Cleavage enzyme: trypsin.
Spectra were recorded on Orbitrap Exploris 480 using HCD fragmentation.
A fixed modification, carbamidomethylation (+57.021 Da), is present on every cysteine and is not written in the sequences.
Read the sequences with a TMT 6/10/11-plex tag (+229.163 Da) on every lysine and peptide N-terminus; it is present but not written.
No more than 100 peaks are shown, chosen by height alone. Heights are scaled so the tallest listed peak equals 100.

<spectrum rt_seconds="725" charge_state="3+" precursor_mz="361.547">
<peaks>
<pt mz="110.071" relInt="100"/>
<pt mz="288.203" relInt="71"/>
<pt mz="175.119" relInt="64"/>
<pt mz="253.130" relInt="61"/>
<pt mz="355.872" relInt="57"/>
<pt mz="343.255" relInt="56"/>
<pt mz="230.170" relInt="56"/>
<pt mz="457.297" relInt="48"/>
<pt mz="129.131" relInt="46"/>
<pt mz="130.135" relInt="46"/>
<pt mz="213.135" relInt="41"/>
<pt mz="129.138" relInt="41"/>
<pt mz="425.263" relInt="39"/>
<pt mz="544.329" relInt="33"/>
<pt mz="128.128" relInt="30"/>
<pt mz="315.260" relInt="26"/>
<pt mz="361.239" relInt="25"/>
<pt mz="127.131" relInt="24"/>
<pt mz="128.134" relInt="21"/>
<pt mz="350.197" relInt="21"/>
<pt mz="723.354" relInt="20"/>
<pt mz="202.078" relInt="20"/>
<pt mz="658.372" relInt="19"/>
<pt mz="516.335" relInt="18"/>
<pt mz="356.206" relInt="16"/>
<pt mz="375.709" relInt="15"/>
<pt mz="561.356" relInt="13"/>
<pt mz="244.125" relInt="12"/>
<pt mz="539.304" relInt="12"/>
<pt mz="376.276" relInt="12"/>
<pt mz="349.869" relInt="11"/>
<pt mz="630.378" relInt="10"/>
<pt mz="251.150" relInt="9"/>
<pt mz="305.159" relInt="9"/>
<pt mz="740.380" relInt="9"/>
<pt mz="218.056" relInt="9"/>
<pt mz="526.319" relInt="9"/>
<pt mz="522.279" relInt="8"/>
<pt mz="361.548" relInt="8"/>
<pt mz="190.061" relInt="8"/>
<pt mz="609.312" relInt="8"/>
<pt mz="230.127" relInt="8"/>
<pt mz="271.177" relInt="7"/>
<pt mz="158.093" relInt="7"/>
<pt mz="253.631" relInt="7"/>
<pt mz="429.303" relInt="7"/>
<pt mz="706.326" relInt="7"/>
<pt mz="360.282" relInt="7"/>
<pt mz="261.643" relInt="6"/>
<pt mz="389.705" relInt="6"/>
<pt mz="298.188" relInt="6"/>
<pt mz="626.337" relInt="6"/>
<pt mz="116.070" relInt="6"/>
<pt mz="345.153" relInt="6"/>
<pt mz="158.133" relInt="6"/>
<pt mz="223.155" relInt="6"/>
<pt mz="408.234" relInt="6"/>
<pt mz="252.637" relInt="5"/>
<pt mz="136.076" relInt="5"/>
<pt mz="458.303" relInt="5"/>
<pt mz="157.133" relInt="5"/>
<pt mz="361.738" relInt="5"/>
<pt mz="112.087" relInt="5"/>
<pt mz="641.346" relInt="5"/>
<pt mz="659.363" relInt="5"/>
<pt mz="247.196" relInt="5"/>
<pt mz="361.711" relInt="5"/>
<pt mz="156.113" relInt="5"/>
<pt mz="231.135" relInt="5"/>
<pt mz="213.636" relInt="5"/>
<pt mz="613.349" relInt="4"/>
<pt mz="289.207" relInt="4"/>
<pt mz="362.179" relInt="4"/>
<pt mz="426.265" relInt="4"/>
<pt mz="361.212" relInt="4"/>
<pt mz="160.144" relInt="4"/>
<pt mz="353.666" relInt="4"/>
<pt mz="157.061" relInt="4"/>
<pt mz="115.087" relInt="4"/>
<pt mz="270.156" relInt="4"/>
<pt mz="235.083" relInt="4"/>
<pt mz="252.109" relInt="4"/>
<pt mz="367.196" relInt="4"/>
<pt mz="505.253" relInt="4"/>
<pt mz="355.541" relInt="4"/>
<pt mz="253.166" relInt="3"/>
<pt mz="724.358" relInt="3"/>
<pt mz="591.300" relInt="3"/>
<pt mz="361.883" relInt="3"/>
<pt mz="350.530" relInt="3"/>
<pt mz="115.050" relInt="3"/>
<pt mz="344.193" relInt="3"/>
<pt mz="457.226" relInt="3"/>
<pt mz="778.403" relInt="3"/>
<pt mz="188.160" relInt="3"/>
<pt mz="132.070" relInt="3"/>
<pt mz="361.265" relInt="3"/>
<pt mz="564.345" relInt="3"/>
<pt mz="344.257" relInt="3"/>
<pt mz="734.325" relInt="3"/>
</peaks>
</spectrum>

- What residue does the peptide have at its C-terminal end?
  Arginine (R)

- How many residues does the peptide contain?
  The peptide is 7 residues long.

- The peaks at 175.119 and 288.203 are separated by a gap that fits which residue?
  The two peaks differ by 113.084; this matches leucine or isoleucine (L/I), residue mass 113.084.

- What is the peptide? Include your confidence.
  INSNHLR - 0.99

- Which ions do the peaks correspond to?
  imm. H = 110.071 | y2 = 288.203 | y1 = 175.119 | p-NH3³⁺ = 355.872 | b1 = 343.255 | tag ion = 230.170 | b2 = 457.297 | reporter = 129.131 | reporter = 130.135 | y3²⁺ = 213.135 | reporter = 129.138 | y3 = 425.263 | b3 = 544.329 | reporter = 128.128 | a1 = 315.260 | reporter = 127.131 | reporter = 128.134 | y6-NH3 = 723.354 | b4 = 658.372 | a3 = 516.335 | p-NH3³⁺ M+1 = 356.206 | y4 = 539.304 | a4 = 630.378 | internal HL = 251.150 | y5-NH3²⁺ = 305.159 | y6 = 740.380 | b3-H2O = 526.319 | y4-NH3 = 522.279 | p³⁺ = 361.548 | y5-NH3 = 609.312 | y2-NH3 = 271.177 | y1-NH3 = 158.093 | a2 = 429.303 | y4-NH3²⁺ = 261.643 | b5-NH3²⁺ = 389.705 | y5 = 626.337 | internal HL-CO = 223.155 | y3-NH3 = 408.234 | b2 M+1 = 458.303 | imm. R-NH3 = 112.087 | b4-NH3 = 641.346 | y3²⁺ M+1 = 213.636 | y2 M+1 = 289.207 | y3 M+1 = 426.265 | y4²⁺ = 270.156 | internal NH = 252.109 | p-H2O³⁺ = 355.541 | y6-NH3 M+1 = 724.358 | p³⁺ M+1 = 361.883 | b5-NH3 = 778.403 | b1 M+1 = 344.257

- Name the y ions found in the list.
  y1, y2, y3, y4, y5 and y6.

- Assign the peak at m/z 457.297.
  The peak at m/z 457.297 comes from b2, that is, the first 2 residues (IN), charge 1+.

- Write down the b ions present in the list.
  b1, b2, b3 and b4.